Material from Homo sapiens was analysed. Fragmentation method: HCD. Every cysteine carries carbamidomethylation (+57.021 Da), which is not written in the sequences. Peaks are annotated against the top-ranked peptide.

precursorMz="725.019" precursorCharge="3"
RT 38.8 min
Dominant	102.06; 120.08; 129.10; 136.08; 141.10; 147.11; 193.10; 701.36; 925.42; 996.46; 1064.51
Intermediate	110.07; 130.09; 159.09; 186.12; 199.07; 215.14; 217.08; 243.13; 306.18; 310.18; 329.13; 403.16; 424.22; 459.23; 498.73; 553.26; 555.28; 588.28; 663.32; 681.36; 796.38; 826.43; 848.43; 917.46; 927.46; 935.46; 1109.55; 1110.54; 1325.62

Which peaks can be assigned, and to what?
147.11 = y1 +K | 310.18 = y2 +Y | 424.22 = y3 +N | 553.26 = y4 +E | 681.36 = y5 +K | 796.38 = y6 +D | 925.42 = y7 +E | 996.46 = y8 +A | 498.73 = y8^2 | 1109.55 = y9 +L | 555.28 = y9^2 | 935.46 = b7 | 1064.51 = b8 +E | 129.10 = y1-H2O | 130.09 = y1-NH3 | 917.46 = b7-H2O | 459.23 = b7-H2O^2 | 215.14 = int LE-CO | 243.13 = int LE | 403.16 = int CLE | 102.06 = imm. E | 120.08 = imm. F | 136.08 = imm. Y

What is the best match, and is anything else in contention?
1. [+43.0058]-KCLELFTELAEDKENYK - 0.99

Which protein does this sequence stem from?
Heat shock protein HSP 90-alpha (HSP90AA1, P07900), residues 419 to 435.